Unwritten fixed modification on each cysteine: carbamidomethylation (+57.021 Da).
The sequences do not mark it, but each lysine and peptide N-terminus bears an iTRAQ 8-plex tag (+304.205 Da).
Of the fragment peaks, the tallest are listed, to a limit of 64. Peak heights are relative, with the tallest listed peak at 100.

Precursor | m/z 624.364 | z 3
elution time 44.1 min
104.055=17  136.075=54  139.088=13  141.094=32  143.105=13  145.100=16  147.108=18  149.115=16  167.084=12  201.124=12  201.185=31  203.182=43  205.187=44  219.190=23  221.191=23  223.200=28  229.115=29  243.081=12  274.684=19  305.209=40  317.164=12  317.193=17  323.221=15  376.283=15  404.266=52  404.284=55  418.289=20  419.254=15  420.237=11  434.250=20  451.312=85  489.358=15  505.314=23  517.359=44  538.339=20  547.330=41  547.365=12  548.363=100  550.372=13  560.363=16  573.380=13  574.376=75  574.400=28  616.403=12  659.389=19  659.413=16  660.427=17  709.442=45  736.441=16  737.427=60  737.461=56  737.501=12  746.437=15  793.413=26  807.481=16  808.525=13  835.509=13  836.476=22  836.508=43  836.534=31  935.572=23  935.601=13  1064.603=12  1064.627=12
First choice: VLGYVVEMQPK
Match confidence: 0.99
Bonds covered: 9 of 10 | Source protein: Titin (TTN, A0ABI8A553) | Position in protein: 26387-26397 | Neutral mass: 1870.070 Da
Labelled peaks:
548.363	y2
451.312	y1
574.376	b3
737.461	b4
404.284	b1
136.075	Imm-Y
517.359	b2
836.508	b5
305.209	whole tag
274.684	y2++
104.055	Imm-M
659.413	y3-NH3
807.481	y4
376.283	a1
489.358	a2
935.601	b6
1064.627	b7

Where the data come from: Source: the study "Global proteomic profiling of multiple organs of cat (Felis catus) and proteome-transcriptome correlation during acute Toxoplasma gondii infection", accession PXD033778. Species: Felis catus. Recorded for this sample: time: 7 days post-infection. Digested with trypsin. Spectra from TripleTOF 5600.